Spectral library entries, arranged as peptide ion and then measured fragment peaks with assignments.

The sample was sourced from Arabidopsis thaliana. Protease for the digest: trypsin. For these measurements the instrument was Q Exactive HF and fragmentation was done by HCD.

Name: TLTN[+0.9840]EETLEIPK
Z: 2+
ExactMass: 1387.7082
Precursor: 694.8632
x: [187.144, 215.139, 1174.589, 244.166, 1073.535, 129.102, 587.794, 110.072, 829.470, 136.076, 316.186, 147.113, 201.123, 700.426, 217.082, 253.092, 931.419, 818.345, 754.298, 357.250, 187.071, 299.138, 800.337, 302.107, 346.124, 302.067, 717.290, 987.473, 133.043, 130.087, 199.071, 377.215, 226.156, 685.858, 439.154, 228.134, 934.425, 982.432, 475.169, 245.077]
rel_int: [999, 462, 434, 429, 202, 161, 150, 141, 132, 130, 103, 102, 95, 93, 92, 92, 82, 82, 80, 78, 70, 67, 63, 61, 59, 39, 38, 37, 37, 36, 35, 34, 34, 34, 34, 33, 33, 32, 32, 31]
annotation: ["a2", "b2", "y10", "y2", "y9", "y1-18", "y10^2+", null, "y7", null, "b3", "y1", null, "y6", "int. TN[+0.9840]", null, null, null, null, "y3", null, null, null, null, "int. TN[+0.9840]E", null, null, null, null, "y1-17", "int. TN[+0.9840]-18", null, "y2-18", "prec-18^2+", null, null, null, null, "int. TN[+0.9840]EE", "int. N[+0.9840]E"]
Match confidence: good

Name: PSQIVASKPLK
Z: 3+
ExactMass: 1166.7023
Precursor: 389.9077
x: [357.250, 313.150, 426.234, 643.413, 525.261, 129.102, 216.098, 253.093, 199.623, 742.482, 572.375, 295.140, 147.113, 398.239, 524.261, 331.665, 380.174, 130.086, 225.098, 175.119, 339.239, 329.182, 110.072, 855.569, 288.203, 183.149, 216.134, 338.183, 157.097, 191.111, 211.144, 485.346, 101.072, 208.809, 497.311, 236.065, 625.403, 185.092, 260.196, 105.066]
rel_int: [999, 942, 920, 839, 627, 552, 521, 447, 392, 362, 353, 310, 289, 259, 249, 221, 208, 205, 194, 174, 168, 155, 155, 153, 151, 150, 146, 144, 140, 134, 134, 127, 120, 108, 106, 104, 103, 99, 94, 88]
annotation: ["y3", "b3", "b4", "y6", null, "y1-18", "int. SQ", null, null, "y7", "y5", "b3-18", "y1", "a4", null, null, null, "y1-17", null, null, "y3-18", "int. SQI", null, "y8", null, "int. PL-28", "int. SK", null, "a2", null, "int. PL", "y4", "immonium Q", null, null, null, "y6-18", "b2", "y2", null]
Match confidence: firm

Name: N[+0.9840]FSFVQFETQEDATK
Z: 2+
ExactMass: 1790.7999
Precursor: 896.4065
x: [797.287, 208.858, 235.107, 1068.483, 120.081, 332.123, 302.095, 1196.538, 479.194, 1295.608, 136.075, 1179.504, 263.103, 126.128, 249.122, 851.200, 208.882, 129.131, 373.218, 921.403, 350.134, 972.482, 704.332, 130.142, 1149.565, 1407.678, 131.138, 796.284, 277.117, 451.198, 995.496, 850.207, 207.113, 792.378, 720.058, 1296.589, 1178.538, 128.127, 578.261, 838.379]
rel_int: [999, 296, 273, 225, 211, 192, 190, 184, 158, 139, 129, 129, 127, 127, 117, 111, 82, 65, 62, 57, 57, 57, 57, 55, 55, 54, 54, 53, 52, 51, 49, 47, 47, 45, 44, 43, 43, 41, 40, 39]
annotation: [null, null, "a2", "y9", "immonium F", "b3-18", null, "y10", "b4-18", "y11", null, "y10-17", "b2", null, null, null, null, null, null, "y8", "b3", null, null, null, null, null, null, null, null, null, null, null, null, "y7", null, null, "y10-18", null, "b5-18", null]
Match confidence: firm

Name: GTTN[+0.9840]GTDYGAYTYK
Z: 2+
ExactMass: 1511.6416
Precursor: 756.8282
x: [702.346, 242.113, 1253.534, 865.409, 980.434, 411.224, 1081.482, 834.881, 310.176, 574.289, 1138.504, 147.113, 677.795, 159.076, 668.789, 131.081, 939.953, 136.076, 196.108, 129.102, 130.086, 217.082, 175.071, 183.149, 357.140, 472.169, 199.071, 147.077, 209.009, 1354.577, 141.066, 274.104, 738.813, 209.035, 588.300, 659.782, 113.071, 258.108, 454.160, 645.322]
rel_int: [999, 757, 756, 650, 522, 509, 491, 472, 432, 407, 400, 396, 393, 340, 305, 281, 276, 269, 254, 234, 223, 222, 219, 195, 190, 180, 179, 176, 174, 171, 170, 159, 153, 150, 149, 148, 147, 145, 139, 137]
annotation: ["y6", "b3-18", "y11", "y7", "y8", "y3", "y9", null, "y2", "y4", "y10", "y1", "y12^2+", "b2", "y12-18^2+", "a2", null, "immonium Y", null, "y1-18", "y1-17", "int. TN[+0.9840]", null, null, "b4-18", null, "int. TN[+0.9840]-18", null, null, "y12", "b2-18", "int. TN[+0.9840]G", null, null, null, null, null, null, null, "y5"]
Match confidence: firm